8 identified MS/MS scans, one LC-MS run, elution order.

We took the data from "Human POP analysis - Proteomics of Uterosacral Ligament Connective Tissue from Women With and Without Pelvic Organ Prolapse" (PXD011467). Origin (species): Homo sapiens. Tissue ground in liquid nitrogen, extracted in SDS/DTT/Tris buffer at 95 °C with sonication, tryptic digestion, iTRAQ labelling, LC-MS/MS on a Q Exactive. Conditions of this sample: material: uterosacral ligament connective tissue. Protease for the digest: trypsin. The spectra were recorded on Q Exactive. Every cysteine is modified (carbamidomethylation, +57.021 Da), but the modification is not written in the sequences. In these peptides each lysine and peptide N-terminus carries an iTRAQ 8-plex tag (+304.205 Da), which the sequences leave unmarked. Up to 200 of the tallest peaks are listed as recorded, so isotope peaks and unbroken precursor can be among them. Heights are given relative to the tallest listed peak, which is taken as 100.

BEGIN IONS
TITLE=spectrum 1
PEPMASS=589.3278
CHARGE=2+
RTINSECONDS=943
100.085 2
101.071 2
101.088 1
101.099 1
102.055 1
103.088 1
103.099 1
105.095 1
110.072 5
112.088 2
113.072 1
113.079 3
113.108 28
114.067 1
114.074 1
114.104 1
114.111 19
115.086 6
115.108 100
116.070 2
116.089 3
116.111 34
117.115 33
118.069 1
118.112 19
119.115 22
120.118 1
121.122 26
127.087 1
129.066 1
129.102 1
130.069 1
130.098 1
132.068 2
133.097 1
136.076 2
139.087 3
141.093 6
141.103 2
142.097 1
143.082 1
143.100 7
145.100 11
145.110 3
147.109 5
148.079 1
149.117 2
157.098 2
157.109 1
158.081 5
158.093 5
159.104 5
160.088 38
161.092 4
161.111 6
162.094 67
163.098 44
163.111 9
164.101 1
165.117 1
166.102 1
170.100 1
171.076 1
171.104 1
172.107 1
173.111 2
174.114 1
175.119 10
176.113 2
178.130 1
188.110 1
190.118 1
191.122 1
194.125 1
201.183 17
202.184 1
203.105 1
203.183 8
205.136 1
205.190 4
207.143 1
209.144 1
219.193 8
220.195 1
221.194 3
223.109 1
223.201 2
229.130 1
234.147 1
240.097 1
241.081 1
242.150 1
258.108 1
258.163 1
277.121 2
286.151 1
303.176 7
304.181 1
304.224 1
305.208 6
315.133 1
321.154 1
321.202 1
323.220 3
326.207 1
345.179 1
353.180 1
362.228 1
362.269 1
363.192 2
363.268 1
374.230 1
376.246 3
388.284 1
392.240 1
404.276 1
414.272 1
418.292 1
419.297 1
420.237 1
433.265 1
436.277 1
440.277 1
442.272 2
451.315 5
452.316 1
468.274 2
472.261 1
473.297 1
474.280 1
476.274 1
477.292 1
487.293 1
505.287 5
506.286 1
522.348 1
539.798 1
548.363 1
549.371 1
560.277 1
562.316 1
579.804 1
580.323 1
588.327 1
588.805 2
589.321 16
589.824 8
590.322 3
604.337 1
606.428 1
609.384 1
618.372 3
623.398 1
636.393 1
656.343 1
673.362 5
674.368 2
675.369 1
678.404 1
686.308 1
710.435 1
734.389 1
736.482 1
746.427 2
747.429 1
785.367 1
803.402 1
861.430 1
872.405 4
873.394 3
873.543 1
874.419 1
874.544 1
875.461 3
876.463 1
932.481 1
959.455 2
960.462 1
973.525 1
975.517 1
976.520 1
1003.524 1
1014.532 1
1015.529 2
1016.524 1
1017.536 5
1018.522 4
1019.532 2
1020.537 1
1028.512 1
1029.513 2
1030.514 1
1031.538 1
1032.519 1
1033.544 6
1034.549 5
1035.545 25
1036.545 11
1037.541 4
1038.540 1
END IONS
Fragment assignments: 101.07 = imm Q, 102.06 = imm E, 112.09 = imm R-NH3, 113.11 = reporter, 114.10 = reporter, 114.11 = reporter, 115.11 = reporter, 116.11 = reporter, 117.12 = reporter, 118.11 = reporter, 119.12 = reporter, 120.12 = reporter, 121.12 = reporter, 157.11 = y1-H2O, 158.09 = y1-NH3, 175.12 = y1, 229.13 = y2-NH3, 286.15 = y3-NH3, 303.18 = y3, 304.18 = y3 iso1, 305.21 = intact tag, 376.25 = b1, 477.29 = a2, 505.29 = b2, 506.29 = b2 iso1, 560.28 = y5, 580.32 = precursor-H2O 2+, 589.32 = precursor 2+, 589.82 = precursor 2+ iso1, 590.32 = precursor 2+ iso2, 618.37 = b3, 656.34 = y6-NH3, 673.36 = y6, 674.37 = y6 iso1, 675.37 = y6 iso2, 746.43 = b4, 747.43 = b4 iso1, 785.37 = y7-NH3, 875.46 = b5, 876.46 = b5 iso1, 932.48 = b6, 1003.52 = b7
Best candidate: AELQEGAR
Reliability: 0.90
Close rivals: none

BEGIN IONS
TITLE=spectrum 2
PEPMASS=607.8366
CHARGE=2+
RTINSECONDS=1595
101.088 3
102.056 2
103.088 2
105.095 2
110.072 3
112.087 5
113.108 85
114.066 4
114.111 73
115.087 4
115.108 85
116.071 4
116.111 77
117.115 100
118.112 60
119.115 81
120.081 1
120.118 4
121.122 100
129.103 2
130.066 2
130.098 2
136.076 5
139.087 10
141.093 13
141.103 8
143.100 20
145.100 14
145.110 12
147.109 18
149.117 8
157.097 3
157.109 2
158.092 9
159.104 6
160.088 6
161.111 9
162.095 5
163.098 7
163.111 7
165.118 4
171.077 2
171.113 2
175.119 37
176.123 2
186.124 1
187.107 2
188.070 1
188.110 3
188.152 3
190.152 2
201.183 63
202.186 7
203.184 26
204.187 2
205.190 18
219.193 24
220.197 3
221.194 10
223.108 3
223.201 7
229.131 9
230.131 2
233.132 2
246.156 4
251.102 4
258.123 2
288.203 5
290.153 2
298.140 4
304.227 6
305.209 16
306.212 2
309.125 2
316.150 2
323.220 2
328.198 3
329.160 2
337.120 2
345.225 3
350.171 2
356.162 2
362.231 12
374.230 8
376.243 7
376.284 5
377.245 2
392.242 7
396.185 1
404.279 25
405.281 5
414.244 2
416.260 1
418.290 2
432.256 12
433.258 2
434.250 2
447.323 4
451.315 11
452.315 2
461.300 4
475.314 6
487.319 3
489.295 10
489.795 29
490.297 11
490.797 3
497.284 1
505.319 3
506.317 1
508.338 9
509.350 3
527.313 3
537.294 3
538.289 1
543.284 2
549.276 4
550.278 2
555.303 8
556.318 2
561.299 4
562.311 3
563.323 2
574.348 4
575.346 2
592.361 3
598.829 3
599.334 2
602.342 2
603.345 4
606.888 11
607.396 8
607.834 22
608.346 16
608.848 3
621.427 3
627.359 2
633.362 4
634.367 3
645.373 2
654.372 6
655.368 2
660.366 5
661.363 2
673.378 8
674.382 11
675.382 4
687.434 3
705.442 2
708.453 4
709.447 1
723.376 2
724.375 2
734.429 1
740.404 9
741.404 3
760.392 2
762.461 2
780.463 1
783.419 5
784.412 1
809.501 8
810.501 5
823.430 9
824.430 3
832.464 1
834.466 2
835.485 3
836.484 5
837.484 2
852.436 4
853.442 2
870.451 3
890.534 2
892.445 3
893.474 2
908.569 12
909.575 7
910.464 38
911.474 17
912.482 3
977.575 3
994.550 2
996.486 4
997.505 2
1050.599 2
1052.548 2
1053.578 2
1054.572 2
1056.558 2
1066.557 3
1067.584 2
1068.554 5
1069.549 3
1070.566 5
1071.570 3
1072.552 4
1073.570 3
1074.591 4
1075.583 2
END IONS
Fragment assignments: 102.06 = imm E, 112.09 = imm R-NH3, 113.11 = reporter, 114.11 = reporter, 115.11 = reporter, 116.11 = reporter, 117.12 = reporter, 118.11 = reporter, 119.12 = reporter, 120.12 = reporter, 121.12 = reporter, 136.08 = imm Y, 157.11 = y1-H2O, 158.09 = y1-NH3, 175.12 = y1, 176.12 = y1 iso1, 229.13 = y2-NH3, 246.16 = y2, 328.20 = y3-NH3, 345.23 = y3, 392.24 = b1, 414.24 = y4-H2O, 432.26 = y4, 433.26 = y4 iso1, 527.31 = a2, 537.29 = b2-H2O, 543.28 = y5-H2O, 555.30 = b2, 561.30 = y5, 598.83 = precursor-H2O 2+, 599.33 = precursor-H2O 2+ iso1, 607.83 = precursor 2+, 654.37 = b3, 660.37 = y6, 661.36 = y6 iso1, 783.42 = b4, 823.43 = y7, 824.43 = y7 iso1, 852.44 = b5-H2O, 853.44 = b5-H2O iso1, 870.45 = b5
Best candidate: SYVESVAR
Reliability: 0.99
Close rivals: none

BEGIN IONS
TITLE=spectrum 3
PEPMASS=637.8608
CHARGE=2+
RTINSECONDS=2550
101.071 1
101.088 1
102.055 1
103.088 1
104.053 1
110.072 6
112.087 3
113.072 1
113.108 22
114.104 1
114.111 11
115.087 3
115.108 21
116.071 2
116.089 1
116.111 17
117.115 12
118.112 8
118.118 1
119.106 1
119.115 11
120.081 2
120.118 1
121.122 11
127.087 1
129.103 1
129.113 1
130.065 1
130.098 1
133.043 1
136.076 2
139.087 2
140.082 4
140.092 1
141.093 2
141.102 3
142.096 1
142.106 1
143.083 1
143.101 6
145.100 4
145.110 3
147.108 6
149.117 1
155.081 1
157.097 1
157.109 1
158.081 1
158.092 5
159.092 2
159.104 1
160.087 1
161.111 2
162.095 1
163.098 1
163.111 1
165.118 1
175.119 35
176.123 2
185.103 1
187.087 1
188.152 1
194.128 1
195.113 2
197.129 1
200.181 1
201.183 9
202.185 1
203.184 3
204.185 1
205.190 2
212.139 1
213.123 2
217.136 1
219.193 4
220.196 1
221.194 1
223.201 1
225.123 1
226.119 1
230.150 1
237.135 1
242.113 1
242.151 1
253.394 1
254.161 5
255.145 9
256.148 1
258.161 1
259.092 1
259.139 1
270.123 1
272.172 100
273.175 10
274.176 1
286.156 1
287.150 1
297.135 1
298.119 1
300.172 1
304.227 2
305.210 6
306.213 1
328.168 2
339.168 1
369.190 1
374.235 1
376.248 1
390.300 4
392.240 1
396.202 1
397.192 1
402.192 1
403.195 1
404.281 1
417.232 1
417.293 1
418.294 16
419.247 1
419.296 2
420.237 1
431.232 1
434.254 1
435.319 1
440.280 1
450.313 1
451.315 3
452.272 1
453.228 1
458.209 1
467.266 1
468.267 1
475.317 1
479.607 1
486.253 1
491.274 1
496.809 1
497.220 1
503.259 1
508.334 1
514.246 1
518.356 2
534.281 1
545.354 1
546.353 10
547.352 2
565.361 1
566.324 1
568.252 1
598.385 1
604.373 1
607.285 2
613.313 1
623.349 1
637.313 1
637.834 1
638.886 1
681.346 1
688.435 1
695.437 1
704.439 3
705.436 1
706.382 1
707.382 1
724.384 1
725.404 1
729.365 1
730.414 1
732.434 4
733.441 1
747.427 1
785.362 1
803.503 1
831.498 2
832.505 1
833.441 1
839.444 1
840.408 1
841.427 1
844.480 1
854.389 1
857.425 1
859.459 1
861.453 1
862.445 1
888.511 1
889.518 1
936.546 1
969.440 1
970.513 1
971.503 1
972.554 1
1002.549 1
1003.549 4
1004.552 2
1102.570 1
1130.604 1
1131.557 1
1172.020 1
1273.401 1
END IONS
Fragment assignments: 101.07 = imm Q, 112.09 = imm R-NH3, 113.11 = reporter, 114.10 = reporter, 114.11 = reporter, 115.11 = reporter, 116.11 = reporter, 117.12 = reporter, 118.11 = reporter, 118.12 = reporter, 119.11 = reporter, 119.12 = reporter, 120.12 = reporter, 121.12 = reporter, 129.10 = internal VG-CO, 129.11 = imm R, 157.10 = internal VG, 157.11 = y1-H2O, 158.09 = y1-NH3, 159.09 = imm W, 175.12 = y1, 176.12 = y1 iso1, 254.16 = y2-H2O, 255.15 = y2-NH3, 256.15 = y2-NH3 iso1, 258.16 = internal WV-CO, 272.17 = y2, 273.18 = y2 iso1, 274.18 = y2 iso2, 286.16 = internal WV, 305.21 = intact tag, 306.21 = intact tag iso1, 369.19 = y3-H2O, 390.30 = a1, 418.29 = b1, 419.30 = b1 iso1, 518.36 = a2, 546.35 = b2, 547.35 = b2 iso1, 704.44 = a3, 705.44 = a3 iso1, 729.37 = y6, 732.43 = b3, 733.44 = b3 iso1, 803.50 = a4, 831.50 = b4, 832.51 = b4 iso1, 840.41 = y7-NH3, 857.43 = y7, 888.51 = b5, 889.52 = b5 iso1, 1003.55 = b6, 1004.55 = b6 iso1
Best candidate: IQWVGDPR
Reliability: 0.98
Close rivals: none

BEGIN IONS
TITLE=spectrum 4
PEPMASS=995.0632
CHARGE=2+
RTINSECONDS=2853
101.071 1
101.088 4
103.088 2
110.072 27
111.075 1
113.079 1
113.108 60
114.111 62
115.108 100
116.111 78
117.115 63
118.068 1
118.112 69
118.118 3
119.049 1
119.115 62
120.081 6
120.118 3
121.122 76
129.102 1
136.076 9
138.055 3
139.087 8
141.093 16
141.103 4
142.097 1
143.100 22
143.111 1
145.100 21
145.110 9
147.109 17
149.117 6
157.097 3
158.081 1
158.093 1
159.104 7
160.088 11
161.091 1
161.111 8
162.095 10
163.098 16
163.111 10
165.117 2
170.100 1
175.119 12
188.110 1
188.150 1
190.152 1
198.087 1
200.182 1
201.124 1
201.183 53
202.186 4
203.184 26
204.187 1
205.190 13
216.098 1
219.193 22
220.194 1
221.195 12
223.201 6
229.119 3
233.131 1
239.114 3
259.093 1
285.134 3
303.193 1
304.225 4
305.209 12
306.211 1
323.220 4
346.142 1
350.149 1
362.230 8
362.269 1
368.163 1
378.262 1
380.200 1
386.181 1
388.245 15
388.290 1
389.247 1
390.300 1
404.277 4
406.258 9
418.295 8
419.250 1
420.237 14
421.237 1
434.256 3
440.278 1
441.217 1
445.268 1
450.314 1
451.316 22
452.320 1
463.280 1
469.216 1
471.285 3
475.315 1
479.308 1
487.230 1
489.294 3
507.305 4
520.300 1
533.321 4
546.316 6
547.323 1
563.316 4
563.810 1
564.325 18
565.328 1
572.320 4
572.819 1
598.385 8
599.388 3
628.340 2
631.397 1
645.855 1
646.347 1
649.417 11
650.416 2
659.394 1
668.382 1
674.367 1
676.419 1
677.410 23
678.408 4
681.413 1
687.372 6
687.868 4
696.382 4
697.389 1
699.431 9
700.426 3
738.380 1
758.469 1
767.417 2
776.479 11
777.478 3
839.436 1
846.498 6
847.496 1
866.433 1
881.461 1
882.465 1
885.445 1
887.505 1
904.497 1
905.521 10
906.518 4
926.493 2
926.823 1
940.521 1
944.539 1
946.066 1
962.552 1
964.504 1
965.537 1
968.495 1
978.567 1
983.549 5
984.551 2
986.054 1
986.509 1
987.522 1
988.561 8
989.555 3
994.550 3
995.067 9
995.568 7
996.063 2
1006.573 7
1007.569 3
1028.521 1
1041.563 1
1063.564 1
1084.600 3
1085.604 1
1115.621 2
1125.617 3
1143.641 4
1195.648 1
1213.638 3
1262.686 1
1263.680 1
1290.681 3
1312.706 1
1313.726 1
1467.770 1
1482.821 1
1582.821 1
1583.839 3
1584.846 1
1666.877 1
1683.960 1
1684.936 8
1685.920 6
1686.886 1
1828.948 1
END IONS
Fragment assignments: 110.07 = imm H, 111.08 = imm H iso1, 113.11 = reporter, 114.11 = reporter, 115.11 = reporter, 116.11 = reporter, 117.12 = reporter, 118.11 = reporter, 118.12 = reporter, 119.12 = reporter, 120.12 = reporter, 121.12 = reporter, 305.21 = intact tag, 306.21 = intact tag iso1, 378.26 = a1, 386.18 = internal THF, 406.26 = b1, 451.32 = y1, 452.32 = y1 iso1, 479.31 = a2, 487.23 = internal THFT, 489.29 = b2-H2O, 507.31 = b2, 546.32 = b3-H2O, 547.32 = b3-H2O iso1, 563.32 = b8-H2O 2+, 564.33 = b3, 565.33 = b3 iso1, 572.32 = b8 2+, 572.82 = b8 2+ iso1, 598.39 = y2, 599.39 = y2 iso1, 645.86 = b9 2+, 649.42 = a4, 650.42 = a4 iso1, 659.39 = b4-H2O, 677.41 = b4, 678.41 = b4 iso1, 681.41 = y3-H2O, 687.37 = b10-H2O 2+, 687.87 = b10-H2O 2+ iso1, 696.38 = b10 2+, 699.43 = y3, 758.47 = b5-H2O, 776.48 = b5, 777.48 = b5 iso1, 846.50 = y4, 847.50 = y4 iso1, 887.51 = b6-H2O, 905.52 = b6, 906.52 = b6 iso1, 965.54 = y5-H2O, 978.57 = a7, 983.55 = y5, 984.55 = y5 iso1, 986.05 = precursor-H2O 2+, 988.56 = b7-H2O, 989.56 = b7-H2O iso1, 995.07 = precursor 2+, 995.57 = precursor 2+ iso1, 996.06 = precursor 2+ iso2, 1006.57 = b7, 1007.57 = b7 iso1, 1084.60 = y6, 1085.60 = y6 iso1, 1125.62 = b8-H2O, 1143.64 = b8, 1195.65 = y7-H2O, 1213.64 = y7, 1290.68 = b9, 1312.71 = y8, 1482.82 = y10, 1583.84 = y11, 1584.85 = y11 iso1
Best candidate: TTGIVETHFTFK
Reliability: 0.99
Close rivals: none

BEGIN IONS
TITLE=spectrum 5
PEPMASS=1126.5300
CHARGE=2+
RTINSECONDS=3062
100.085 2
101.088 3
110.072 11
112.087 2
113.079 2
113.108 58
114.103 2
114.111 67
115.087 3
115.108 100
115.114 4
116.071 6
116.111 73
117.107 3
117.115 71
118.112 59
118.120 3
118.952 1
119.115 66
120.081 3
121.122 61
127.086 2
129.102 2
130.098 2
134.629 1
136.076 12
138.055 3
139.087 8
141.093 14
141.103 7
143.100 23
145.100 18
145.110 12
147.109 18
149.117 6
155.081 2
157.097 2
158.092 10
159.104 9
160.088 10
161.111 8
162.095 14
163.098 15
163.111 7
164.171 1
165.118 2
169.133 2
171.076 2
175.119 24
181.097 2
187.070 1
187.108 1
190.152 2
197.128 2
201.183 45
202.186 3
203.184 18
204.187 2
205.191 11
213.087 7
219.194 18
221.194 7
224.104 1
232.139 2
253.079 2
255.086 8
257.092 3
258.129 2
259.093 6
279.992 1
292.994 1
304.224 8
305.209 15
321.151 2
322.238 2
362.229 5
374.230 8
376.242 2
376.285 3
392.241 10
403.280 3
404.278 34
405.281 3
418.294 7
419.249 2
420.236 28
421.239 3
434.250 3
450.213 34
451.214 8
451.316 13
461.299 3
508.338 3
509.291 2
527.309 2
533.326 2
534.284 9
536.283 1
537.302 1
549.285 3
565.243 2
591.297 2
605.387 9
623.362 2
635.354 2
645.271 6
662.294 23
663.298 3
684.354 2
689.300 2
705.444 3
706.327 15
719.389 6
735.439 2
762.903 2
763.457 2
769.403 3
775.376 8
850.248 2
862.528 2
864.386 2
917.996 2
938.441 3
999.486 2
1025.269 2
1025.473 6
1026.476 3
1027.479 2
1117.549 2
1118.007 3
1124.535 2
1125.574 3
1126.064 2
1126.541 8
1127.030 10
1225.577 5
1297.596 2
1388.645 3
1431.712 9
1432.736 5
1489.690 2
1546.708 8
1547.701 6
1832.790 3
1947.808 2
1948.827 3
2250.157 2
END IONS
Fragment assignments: 112.09 = imm R-NH3, 113.11 = reporter, 114.10 = reporter, 114.11 = reporter, 115.11 = reporter, 115.11 = reporter, 116.11 = reporter, 117.11 = reporter, 117.12 = reporter, 118.11 = reporter, 118.12 = reporter, 119.12 = reporter, 121.12 = reporter, 136.08 = imm Y, 158.09 = y1-NH3, 175.12 = y1, 232.14 = y2, 305.21 = intact tag, 392.24 = a1, 420.24 = b1, 421.24 = b1 iso1, 450.21 = y4, 451.21 = internal YTVS, 534.28 = b2, 565.24 = y5, 591.30 = b3, 645.27 = y6-NH3, 662.29 = y6, 663.30 = y6 iso1, 689.30 = b4-NH3, 706.33 = b4, 775.38 = y7, 864.39 = b6, 938.44 = y8, 1025.47 = y9, 1026.48 = y9 iso1, 1027.48 = y9 iso2, 1118.01 = precursor-NH3 2+, 1124.54 = y10, 1225.58 = y11, 1297.60 = b10-NH3, 1388.65 = y12, 1489.69 = y13, 1546.71 = y14, 1547.70 = y14 iso1, 1832.79 = y17
Best candidate: DNGDGTYTVSYLPDMSGR
Reliability: 0.99
Close rivals: none

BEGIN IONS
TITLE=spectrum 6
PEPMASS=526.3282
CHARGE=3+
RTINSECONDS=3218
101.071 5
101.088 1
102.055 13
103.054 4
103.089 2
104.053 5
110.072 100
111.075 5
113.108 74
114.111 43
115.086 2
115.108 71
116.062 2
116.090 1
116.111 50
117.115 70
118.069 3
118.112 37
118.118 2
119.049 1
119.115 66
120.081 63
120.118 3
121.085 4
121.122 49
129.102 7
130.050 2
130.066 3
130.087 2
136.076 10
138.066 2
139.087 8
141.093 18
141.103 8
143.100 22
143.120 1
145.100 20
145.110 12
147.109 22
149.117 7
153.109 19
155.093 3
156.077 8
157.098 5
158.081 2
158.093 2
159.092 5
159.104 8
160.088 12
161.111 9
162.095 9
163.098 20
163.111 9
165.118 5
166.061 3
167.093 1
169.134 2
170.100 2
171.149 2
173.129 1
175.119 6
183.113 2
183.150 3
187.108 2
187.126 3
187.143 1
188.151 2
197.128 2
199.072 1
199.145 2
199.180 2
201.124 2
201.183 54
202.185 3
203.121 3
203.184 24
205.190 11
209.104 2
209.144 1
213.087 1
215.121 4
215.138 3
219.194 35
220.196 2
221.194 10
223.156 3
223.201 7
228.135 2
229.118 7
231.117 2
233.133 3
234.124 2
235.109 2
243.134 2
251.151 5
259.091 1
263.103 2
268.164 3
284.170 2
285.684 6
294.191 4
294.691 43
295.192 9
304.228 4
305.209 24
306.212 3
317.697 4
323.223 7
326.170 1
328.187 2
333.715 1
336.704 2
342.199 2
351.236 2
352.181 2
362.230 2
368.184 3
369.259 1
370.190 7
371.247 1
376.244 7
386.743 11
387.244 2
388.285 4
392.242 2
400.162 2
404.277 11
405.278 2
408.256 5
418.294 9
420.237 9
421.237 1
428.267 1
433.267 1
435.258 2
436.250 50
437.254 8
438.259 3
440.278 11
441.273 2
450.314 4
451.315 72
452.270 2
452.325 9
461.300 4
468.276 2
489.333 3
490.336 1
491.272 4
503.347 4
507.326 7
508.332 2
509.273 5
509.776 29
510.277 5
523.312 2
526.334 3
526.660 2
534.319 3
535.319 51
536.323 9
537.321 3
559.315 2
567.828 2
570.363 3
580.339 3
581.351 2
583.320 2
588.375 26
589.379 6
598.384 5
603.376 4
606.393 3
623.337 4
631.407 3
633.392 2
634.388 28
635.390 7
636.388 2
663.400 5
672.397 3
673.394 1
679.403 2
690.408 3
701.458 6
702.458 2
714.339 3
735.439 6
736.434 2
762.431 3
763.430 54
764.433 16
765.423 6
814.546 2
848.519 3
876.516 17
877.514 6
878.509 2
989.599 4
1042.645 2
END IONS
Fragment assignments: 102.06 = imm E, 104.05 = imm M, 110.07 = imm H, 111.08 = imm H iso1, 113.11 = reporter, 114.11 = reporter, 115.11 = reporter, 116.11 = reporter, 117.12 = reporter, 118.11 = reporter, 118.12 = reporter, 119.12 = reporter, 120.12 = reporter, 121.12 = reporter, 171.15 = internal VV-CO, 199.15 = internal VV, 201.12 = internal VE-CO, 215.14 = internal EL-CO, 223.16 = internal LH-CO, 229.12 = internal VE, 243.13 = internal EL, 251.15 = internal LH, 294.69 = y2 2+, 295.19 = y2 2+ iso1, 305.21 = intact tag, 306.21 = intact tag iso1, 328.19 = internal VVE, 342.20 = internal VEL, 351.24 = y3 2+, 408.26 = a1, 436.25 = b1, 437.25 = b1 iso1, 438.26 = b1 iso2, 451.32 = y1, 507.33 = a2, 508.33 = a2 iso1, 535.32 = b2, 536.32 = b2 iso1, 570.36 = y2-H2O, 588.38 = y2, 589.38 = y2 iso1, 606.39 = a3, 634.39 = b3, 635.39 = b3 iso1, 636.39 = b3 iso2, 701.46 = y3, 702.46 = y3 iso1, 735.44 = a4, 763.43 = b4, 764.43 = b4 iso1, 814.55 = y4, 848.52 = a5, 876.52 = b5, 877.51 = b5 iso1, 989.60 = b6, 1042.65 = y6
Best candidate: MVVELLHK
Reliability: 0.99
Close rivals: none

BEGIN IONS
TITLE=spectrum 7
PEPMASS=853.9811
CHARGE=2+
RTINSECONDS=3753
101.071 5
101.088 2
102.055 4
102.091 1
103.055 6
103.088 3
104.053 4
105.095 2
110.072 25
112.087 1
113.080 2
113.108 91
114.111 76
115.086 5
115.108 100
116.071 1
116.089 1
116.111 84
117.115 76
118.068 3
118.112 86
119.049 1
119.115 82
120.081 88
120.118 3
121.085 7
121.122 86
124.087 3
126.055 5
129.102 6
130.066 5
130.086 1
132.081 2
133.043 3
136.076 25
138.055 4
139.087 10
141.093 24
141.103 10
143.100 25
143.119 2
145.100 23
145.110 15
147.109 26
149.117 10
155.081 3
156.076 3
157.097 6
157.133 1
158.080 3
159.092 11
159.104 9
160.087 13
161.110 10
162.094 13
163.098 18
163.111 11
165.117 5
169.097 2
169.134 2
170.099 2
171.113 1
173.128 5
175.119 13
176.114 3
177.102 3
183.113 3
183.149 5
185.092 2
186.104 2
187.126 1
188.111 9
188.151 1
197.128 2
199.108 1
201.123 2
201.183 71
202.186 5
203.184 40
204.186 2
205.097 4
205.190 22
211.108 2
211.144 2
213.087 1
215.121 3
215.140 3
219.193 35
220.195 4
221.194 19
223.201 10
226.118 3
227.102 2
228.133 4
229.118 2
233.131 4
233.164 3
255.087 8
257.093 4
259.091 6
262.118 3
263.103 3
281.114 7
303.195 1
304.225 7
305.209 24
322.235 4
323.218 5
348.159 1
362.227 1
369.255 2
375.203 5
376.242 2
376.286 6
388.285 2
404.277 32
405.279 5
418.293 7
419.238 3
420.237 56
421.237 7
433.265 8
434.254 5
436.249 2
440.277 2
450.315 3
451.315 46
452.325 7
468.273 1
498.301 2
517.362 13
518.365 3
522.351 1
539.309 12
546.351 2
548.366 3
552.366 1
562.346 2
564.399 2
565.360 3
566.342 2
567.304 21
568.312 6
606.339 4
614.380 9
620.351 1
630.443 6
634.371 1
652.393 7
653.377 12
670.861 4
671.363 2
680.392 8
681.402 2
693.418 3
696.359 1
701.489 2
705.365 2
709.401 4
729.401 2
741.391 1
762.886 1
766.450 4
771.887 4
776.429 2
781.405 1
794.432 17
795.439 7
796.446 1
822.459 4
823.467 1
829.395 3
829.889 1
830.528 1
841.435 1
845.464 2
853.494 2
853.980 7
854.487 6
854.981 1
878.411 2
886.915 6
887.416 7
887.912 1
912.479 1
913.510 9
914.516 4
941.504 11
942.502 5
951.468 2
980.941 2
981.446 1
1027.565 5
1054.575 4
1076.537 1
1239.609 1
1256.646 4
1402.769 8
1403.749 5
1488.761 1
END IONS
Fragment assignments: 113.11 = reporter, 114.11 = reporter, 115.11 = reporter, 116.11 = reporter, 117.12 = reporter, 118.11 = reporter, 119.12 = reporter, 120.12 = reporter, 121.12 = reporter, 305.21 = intact tag, 420.24 = b1, 421.24 = b1 iso1, 451.32 = y1, 539.31 = a2, 566.34 = y2, 567.30 = b2, 568.31 = b2 iso1, 652.39 = a3, 653.38 = y3, 680.39 = b3, 766.45 = y4, 776.43 = b4-H2O, 794.43 = b4, 795.44 = b4 iso1, 796.45 = b4 iso2, 845.46 = precursor-NH3 2+, 853.98 = precursor 2+, 854.49 = precursor 2+ iso1, 854.98 = precursor 2+ iso2, 913.51 = y5, 914.52 = y5 iso1, 941.50 = b5, 942.50 = b5 iso1, 1027.57 = y6, 1054.58 = b6, 1239.61 = b8-NH3, 1256.65 = b8
Best candidate: DFINFISDK
Reliability: 0.99
Close rivals: none

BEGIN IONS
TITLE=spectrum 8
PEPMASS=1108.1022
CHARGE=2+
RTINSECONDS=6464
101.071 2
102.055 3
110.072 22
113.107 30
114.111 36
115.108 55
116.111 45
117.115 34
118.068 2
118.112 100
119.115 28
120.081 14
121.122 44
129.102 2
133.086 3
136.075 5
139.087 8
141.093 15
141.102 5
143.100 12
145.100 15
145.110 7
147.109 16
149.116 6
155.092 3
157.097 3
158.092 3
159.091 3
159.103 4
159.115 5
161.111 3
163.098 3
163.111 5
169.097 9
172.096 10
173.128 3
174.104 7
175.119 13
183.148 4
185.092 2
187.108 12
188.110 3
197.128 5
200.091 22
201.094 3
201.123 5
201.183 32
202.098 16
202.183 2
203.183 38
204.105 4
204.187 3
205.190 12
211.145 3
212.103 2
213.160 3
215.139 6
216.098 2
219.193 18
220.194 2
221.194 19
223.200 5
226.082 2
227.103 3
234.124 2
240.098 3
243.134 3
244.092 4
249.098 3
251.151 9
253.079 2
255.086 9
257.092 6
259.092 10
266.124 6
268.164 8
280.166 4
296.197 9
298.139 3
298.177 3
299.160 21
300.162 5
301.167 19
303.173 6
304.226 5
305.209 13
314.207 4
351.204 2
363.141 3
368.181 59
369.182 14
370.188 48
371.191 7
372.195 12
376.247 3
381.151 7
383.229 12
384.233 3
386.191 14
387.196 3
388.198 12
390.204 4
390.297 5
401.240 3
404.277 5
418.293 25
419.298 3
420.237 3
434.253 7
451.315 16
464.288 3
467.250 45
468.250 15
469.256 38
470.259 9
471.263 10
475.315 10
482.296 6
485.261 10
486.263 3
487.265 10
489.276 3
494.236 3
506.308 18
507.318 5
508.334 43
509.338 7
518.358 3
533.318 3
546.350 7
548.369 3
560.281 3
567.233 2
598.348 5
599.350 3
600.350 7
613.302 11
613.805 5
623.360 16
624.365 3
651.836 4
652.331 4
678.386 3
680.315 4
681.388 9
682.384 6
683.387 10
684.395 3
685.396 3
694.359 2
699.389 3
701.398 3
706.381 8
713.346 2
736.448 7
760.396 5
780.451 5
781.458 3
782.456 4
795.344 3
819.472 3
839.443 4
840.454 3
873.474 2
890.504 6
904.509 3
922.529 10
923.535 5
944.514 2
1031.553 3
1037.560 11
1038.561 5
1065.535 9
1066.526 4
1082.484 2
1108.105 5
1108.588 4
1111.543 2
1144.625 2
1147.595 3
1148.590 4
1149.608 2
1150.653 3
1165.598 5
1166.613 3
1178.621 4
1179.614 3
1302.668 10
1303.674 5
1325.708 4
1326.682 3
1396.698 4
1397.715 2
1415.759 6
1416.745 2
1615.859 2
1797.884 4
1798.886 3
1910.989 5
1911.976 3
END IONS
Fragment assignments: 102.06 = imm E, 113.11 = reporter, 114.11 = reporter, 115.11 = reporter, 116.11 = reporter, 117.12 = reporter, 118.11 = reporter, 119.12 = reporter, 121.12 = reporter, 158.09 = y1-NH3, 175.12 = y1, 305.21 = intact tag, 390.30 = a1, 418.29 = b1, 419.30 = b1 iso1, 475.32 = b2, 489.28 = y4-NH3, 506.31 = y4, 518.36 = a3, 546.35 = b3, 678.39 = a4, 706.38 = b4, 819.47 = b5, 839.44 = y7, 840.45 = y7 iso1, 890.50 = b6, 1037.56 = b7, 1038.56 = b7 iso1, 1065.54 = y9, 1150.65 = b8, 1178.62 = y10, 1179.61 = y10 iso1, 1325.71 = y11, 1396.70 = y12, 1797.88 = y16, 1798.89 = y16 iso1
Best candidate: LGACLAFLPEAFDFIAR
Reliability: 0.90
Close rivals: none